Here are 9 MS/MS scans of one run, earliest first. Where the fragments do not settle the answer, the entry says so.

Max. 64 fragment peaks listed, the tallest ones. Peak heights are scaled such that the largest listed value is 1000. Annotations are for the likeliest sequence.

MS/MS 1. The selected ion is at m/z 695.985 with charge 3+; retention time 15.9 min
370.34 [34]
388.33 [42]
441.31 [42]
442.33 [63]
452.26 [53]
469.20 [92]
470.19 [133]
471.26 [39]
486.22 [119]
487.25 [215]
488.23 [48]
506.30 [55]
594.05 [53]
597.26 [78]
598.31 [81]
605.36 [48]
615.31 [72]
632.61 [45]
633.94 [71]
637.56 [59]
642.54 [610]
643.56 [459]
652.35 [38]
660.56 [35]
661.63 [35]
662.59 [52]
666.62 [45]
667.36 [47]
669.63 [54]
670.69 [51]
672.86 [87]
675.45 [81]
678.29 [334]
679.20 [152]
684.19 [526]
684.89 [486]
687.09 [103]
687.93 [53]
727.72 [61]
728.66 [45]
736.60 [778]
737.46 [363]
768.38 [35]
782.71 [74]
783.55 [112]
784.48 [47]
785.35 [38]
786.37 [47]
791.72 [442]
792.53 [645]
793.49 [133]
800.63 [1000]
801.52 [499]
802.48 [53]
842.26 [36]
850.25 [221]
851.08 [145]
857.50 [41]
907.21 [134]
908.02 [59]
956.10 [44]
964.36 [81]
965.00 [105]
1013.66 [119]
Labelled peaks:
* 506.30 = y5
* 605.36 = y6
* 642.54 = y12(2+)
* 736.60 = y14(2+)
* 800.63 = y15(2+)
* 850.25 = y16(2+)
* 907.21 = y17(2+)
* 964.36 = y18(2+)
* 388.33 = b4
* 487.25 = b5
* 615.31 = b6
* 672.86 = b13(2+)
* 469.20 = b5-18
* 470.19 = b5-17
* 597.26 = b6-18
* 598.31 = b6-17
* 786.37 = b8-17
* 471.26 = b5-17 iso1
Interpretation: ASN[+0.9840]NVQSTPNSENHVGNSTK
Estimated probability: 0.40
Close rivals: ASNN[+0.9840]VQSTPNSENHVGNSTK - 0.35; ASNNVQSTPNSEN[+0.9840]HVGNSTK - 0.05
The fragments leave the site open.

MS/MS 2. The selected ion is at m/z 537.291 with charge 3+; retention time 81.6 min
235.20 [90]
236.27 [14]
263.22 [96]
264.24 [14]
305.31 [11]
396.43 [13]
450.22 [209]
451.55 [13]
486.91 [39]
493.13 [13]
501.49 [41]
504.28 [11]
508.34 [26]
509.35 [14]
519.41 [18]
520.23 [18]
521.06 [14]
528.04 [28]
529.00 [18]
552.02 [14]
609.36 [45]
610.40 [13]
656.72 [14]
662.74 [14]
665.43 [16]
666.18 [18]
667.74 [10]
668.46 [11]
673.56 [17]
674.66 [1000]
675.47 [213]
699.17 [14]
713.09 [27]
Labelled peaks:
* 508.34 = y4
* 609.36 = y5
* 674.66 = y11(2+)
* 450.22 = y11(3+)
* 263.22 = b2
* 501.49 = b8(2+)
* 235.20 = a2
* 610.40 = y5 iso1
Interpretation: YVPLKE[+57.0215]TITGFER
Estimated probability: 0.20
Close rivals: YVPLK[+57.0215]ETITGFER - 0.15
The fragments leave the site open.

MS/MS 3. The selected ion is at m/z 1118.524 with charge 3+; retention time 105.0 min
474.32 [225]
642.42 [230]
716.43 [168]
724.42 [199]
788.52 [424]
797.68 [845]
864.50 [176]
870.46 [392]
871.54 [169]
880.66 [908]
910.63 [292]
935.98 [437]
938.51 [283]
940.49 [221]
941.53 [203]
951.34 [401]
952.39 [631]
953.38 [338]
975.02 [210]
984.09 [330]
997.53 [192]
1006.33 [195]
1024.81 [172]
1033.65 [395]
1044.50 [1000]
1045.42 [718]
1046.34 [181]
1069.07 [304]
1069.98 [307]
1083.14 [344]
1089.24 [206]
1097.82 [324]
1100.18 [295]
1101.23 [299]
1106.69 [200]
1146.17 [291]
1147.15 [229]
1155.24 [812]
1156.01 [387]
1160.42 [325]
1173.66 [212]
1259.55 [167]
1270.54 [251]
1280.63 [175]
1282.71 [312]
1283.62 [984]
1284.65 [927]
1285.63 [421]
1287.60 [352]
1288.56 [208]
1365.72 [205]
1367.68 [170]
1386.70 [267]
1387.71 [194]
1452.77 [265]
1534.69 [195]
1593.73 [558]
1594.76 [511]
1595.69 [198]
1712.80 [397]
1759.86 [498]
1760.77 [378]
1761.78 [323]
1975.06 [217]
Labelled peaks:
* 474.32 = y8(2+)
* 1044.50 = y9
* 1287.60 = y11
* 1386.70 = y12
* 1759.86 = y15
* 880.66 = y15(2+)
* 940.49 = b8
* 1593.73 = b14
* 797.68 = b14(2+)
* 910.63 = b16(2+)
* 984.09 = b17(2+)
* 1033.65 = b18(2+)
* 1097.82 = b19(2+)
* 1155.24 = b20(2+)
* 1270.54 = y11-17
* 788.52 = b14-18(2+)
* 975.02 = b17-18(2+)
* 1024.81 = b18-18(2+)
* 1146.17 = b20-18(2+)
* 1045.42 = y9 iso1
* 1288.56 = y11 iso1
* 1387.71 = y12 iso1
* 1594.76 = b14 iso1
* 1760.77 = y15 iso1
Interpretation: EIFHNEGIHSTSIQPEFVQDPLEEGEENK picked at isotope +1
Estimated probability: 0.70
Close rivals: EIFHNEGIHSTSIQPEFVQDPLEEGEEN[+0.9840]K - 0.15

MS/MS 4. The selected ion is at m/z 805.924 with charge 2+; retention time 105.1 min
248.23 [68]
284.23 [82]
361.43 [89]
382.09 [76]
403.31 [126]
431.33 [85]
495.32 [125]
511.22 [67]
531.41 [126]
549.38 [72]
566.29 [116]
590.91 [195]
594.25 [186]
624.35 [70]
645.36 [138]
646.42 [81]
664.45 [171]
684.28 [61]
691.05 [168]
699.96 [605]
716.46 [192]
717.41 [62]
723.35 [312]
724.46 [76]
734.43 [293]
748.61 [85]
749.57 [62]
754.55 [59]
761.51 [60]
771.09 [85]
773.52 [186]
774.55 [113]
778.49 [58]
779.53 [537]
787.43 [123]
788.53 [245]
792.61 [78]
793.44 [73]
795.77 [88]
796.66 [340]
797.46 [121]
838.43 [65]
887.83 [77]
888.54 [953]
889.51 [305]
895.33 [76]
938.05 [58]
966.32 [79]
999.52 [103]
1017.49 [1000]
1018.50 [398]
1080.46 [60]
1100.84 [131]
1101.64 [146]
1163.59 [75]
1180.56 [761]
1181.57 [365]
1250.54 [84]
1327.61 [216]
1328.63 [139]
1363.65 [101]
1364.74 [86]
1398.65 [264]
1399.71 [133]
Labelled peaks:
* 248.23 = y2
* 531.41 = y5
* 645.36 = y6
* 716.46 = y7
* 773.52 = y8
* 888.54 = y9
* 1017.49 = y10
* 1180.56 = y11
* 590.91 = y11(2+)
* 1327.61 = y12
* 664.45 = y12(2+)
* 1398.65 = y13
* 699.96 = y13(2+)
* 284.23 = b3
* 431.33 = b4
* 594.25 = b5
* 723.35 = b6
* 838.43 = b7
* 895.33 = b8
* 966.32 = b9
* 1080.46 = b10
* 1250.54 = b12
* 1363.65 = b13
* 999.52 = y10-18
* 1163.59 = y11-17
* 691.05 = y13-18(2+)
* 403.31 = a4
* 566.29 = a5
* 796.66 = p-18(2+)
* 717.41 = y7 iso1
* 724.46 = b6 iso1
* 774.55 = y8 iso1
* 889.51 = y9 iso1
* 1018.50 = y10 iso1
* 1181.57 = y11 iso1
* 1328.63 = y12 iso1
* 1364.74 = b13 iso1
* 1399.71 = y13 iso1
Interpretation: LVAFYEN[+0.9840]GANGLITK
Estimated probability: 0.99
Close rivals: none
Mods: deamidation on N7; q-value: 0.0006

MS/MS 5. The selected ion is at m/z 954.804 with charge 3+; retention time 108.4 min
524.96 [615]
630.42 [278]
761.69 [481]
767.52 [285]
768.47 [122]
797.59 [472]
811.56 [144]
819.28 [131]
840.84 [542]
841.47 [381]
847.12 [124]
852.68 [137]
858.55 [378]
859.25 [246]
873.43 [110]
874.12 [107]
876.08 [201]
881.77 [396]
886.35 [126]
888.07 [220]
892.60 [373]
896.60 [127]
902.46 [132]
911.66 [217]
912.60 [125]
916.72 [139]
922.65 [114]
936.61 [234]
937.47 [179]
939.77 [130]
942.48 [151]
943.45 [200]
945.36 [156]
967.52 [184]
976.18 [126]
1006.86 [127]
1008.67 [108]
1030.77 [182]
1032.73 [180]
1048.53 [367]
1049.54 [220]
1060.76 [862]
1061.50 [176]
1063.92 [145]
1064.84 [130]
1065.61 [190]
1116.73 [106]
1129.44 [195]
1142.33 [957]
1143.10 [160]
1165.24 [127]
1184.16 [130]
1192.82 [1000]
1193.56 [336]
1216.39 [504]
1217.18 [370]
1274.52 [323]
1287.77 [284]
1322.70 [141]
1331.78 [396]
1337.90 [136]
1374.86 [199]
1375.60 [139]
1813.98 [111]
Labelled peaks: no assignments
Interpretation: none found

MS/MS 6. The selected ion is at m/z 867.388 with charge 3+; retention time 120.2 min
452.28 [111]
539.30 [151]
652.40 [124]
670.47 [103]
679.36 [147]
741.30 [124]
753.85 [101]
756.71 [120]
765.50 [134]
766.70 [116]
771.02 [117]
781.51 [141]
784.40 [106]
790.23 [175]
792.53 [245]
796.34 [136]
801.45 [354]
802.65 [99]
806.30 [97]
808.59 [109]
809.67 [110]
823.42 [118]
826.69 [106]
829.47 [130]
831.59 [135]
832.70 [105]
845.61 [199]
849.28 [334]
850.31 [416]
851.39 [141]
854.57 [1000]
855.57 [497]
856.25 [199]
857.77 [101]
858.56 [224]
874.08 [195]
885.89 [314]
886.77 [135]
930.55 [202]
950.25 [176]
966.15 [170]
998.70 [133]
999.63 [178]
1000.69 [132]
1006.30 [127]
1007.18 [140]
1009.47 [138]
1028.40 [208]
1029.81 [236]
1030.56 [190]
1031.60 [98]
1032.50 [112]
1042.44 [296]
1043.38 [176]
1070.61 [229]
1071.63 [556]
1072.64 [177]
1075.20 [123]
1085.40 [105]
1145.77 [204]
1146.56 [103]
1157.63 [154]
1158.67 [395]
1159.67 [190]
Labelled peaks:
* 452.28 = y4
* 539.30 = y5
* 781.51 = y7
* 1042.44 = y9
* 765.50 = y14(2+)
* 845.61 = y15(2+)
* 874.08 = y16(2+)
* 930.55 = y17(2+)
* 670.47 = b6
* 854.57 = b8
* 1071.63 = b10
* 1158.67 = b11
* 1075.20 = b20(2+)
* 652.40 = y6 or b6-18
* 966.15 = y18(2+) or b18-18(2+)
* 855.57 = b8 iso1
* 1043.38 = y9 iso1
* 1072.64 = b10 iso1
* 1159.67 = b11 iso1
Interpretation: VDPTEQAIGC[+57.0215]SDATLC[+71.0371]SELSSSMK
Estimated probability: 0.70
Close rivals: none

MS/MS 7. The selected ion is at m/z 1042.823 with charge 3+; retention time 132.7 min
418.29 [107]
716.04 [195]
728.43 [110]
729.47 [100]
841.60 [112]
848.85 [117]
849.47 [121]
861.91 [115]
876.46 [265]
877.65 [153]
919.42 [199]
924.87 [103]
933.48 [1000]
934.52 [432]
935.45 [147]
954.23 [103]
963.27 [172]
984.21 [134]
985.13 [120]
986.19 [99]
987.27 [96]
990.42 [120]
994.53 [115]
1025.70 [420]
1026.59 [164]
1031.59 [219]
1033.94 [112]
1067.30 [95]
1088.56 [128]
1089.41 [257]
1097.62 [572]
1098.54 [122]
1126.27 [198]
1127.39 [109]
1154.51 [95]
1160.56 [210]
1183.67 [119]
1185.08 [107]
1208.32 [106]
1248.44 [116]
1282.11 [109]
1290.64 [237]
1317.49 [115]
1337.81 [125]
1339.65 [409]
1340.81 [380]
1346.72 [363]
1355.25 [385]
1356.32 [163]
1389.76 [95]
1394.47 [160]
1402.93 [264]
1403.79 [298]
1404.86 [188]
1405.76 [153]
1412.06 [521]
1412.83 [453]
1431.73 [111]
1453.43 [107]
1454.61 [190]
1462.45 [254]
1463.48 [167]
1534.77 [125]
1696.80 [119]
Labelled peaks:
* 418.29 = y4
* 876.46 = y8
* 933.48 = y9
* 1160.56 = y11
* 1696.80 = y15
* 848.85 = y15(2+)
* 1208.32 = y21(2+)
* 1154.51 = b11
* 1317.49 = b12
* 716.04 = b13(2+)
* 861.91 = b15(2+)
* 919.42 = b16(2+)
* 984.21 = b17(2+)
* 1097.62 = b19(2+)
* 1126.27 = b20(2+)
* 1183.67 = b21(2+)
* 1355.25 = b24(2+)
* 1412.06 = b25(2+)
* 1462.45 = b26(2+)
* 1088.56 = b19-18(2+)
* 1248.44 = b22(2+) or y22-18(2+)
* 877.65 = y8 iso1
* 934.52 = y9 iso1
Interpretation: GVDGFHVQN[+0.9840]AQYLYEDENLGDETLITGK
Estimated probability: 0.45
Close rivals: GVDGFHVQ[+0.9840]NAQYLYEDENLGDETLITGK - 0.30; GVDGFHVQNAQ[+0.9840]YLYEDENLGDETLITGK - 0.20
The fragments leave the site open.

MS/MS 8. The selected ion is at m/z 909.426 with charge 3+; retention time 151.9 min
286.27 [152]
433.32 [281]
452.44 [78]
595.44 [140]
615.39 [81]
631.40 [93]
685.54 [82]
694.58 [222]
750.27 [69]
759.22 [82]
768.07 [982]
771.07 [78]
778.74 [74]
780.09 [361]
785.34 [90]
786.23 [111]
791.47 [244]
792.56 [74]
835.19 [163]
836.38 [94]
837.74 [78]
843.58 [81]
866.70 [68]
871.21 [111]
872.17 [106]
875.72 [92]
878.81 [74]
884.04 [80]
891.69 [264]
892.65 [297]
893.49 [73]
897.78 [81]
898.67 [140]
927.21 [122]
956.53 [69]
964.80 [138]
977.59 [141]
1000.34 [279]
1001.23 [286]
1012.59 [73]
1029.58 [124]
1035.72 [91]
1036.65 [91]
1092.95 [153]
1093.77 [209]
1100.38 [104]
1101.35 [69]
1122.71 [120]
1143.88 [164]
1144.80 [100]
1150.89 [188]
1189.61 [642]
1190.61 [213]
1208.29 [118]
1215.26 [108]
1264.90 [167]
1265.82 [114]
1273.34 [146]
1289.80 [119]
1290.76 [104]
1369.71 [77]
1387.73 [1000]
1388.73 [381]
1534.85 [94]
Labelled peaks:
* 1289.80 = y10
* 964.80 = y15(2+)
* 1000.34 = y16(2+)
* 1035.72 = y17(2+)
* 1100.38 = y18(2+)
* 1143.88 = y19(2+)
* 1208.29 = y20(2+)
* 1264.90 = y21(2+)
* 843.58 = y21(3+)
* 866.70 = b15(2+)
* 977.59 = y8-18
Interpretation: VVLESEAASVYC[+57.0215]Q[+0.9840]YMYLEEDKAK
Estimated probability: 0.75
Close rivals: none

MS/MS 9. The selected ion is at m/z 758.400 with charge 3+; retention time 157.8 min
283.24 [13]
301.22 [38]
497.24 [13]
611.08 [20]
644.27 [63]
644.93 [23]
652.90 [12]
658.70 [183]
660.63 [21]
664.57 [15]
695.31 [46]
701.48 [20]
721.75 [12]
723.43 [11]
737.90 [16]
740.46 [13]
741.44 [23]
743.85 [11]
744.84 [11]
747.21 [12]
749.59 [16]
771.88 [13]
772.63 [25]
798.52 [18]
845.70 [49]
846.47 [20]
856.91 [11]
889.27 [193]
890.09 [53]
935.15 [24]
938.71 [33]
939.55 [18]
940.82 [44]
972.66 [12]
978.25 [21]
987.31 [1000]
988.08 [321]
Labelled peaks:
* 660.63 = y6
* 845.70 = y15(2+)
* 889.27 = y16(2+)
* 938.71 = y17(2+)
* 987.31 = y18(2+)
* 658.70 = y18(3+)
* 301.22 = b3
* 741.44 = y7-18
* 978.25 = y18-18(2+)
Interpretation: N[+0.9840]GQPVSFTDIFGHLVGETLLK
Estimated probability: 0.85
Close rivals: none
Mods: deamidation on N1

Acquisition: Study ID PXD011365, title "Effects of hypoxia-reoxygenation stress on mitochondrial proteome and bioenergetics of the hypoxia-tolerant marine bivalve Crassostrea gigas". Sample: Magallana gigas. Sample conditions: material: gill mitochondria; extract: phosphoprotein-enriched mitochondrial proteins. For digestion, trypsin was used. The experiment used CID for fragmentation. MS2 resolution: low (0.5 m/z tolerance).